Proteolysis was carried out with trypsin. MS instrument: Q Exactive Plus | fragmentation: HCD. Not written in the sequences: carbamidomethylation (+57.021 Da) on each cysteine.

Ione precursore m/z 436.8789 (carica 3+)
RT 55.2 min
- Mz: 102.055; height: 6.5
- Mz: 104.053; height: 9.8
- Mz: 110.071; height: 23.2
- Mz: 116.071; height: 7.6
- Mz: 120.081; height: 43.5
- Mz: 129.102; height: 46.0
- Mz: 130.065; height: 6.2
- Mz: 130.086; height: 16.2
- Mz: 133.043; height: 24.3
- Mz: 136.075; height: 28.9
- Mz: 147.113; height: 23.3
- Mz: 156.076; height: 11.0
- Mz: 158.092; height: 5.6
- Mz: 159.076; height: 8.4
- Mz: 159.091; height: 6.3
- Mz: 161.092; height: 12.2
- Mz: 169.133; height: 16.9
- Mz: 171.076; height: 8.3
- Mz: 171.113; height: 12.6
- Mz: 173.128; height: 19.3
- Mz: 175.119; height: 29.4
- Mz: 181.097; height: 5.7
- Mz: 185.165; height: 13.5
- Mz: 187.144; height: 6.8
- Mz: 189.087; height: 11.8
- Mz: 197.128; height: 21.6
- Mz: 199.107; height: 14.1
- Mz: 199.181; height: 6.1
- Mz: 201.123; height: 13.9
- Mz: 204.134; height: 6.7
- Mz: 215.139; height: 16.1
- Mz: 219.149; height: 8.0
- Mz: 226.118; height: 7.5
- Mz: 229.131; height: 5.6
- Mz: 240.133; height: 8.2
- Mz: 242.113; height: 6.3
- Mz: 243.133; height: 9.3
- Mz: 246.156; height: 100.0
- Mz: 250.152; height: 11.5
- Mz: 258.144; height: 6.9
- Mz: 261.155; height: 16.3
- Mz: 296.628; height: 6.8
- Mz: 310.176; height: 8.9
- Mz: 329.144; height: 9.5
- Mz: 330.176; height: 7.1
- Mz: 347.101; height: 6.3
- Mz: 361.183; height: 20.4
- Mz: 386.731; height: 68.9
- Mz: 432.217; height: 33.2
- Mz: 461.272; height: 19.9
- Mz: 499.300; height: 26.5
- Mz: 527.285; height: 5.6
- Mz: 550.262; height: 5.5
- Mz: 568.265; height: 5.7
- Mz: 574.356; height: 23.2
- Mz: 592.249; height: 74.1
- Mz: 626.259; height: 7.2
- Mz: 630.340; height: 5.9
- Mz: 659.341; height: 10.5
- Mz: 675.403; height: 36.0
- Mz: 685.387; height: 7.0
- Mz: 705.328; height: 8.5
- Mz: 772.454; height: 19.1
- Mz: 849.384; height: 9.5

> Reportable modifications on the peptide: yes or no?
The answer is no.

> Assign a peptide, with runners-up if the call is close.
TSASIGSLCADAR
Assignment confidence: very high, 99%

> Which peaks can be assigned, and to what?
imm C(cam) = 133.043 | y1-NH3 = 158.092 | a2 = 161.092 | b2-H2O = 171.076 | y1 = 175.119 | y3 2+ = 181.097 | b2 = 189.087 | y2-NH3 = 229.131 | internal-SIG-H2O = 240.133 | b3-H2O = 242.113 | y2 = 246.156 | internal-SIG = 258.144 | y5 2+ = 296.628 | b4-H2O = 329.144 | internal-CAD = 347.101 | y3 = 361.183 | y4 = 432.217 | y5 = 592.249 | y6 = 705.328 | y8 = 849.384
Likely interfering peptide: VPTISINK (2+), giving y1 = 147.113 | b2 = 197.128 | y2 = 261.155 | y4 = 461.272 | y5 = 574.356 | y6 = 675.403 | y7 = 772.454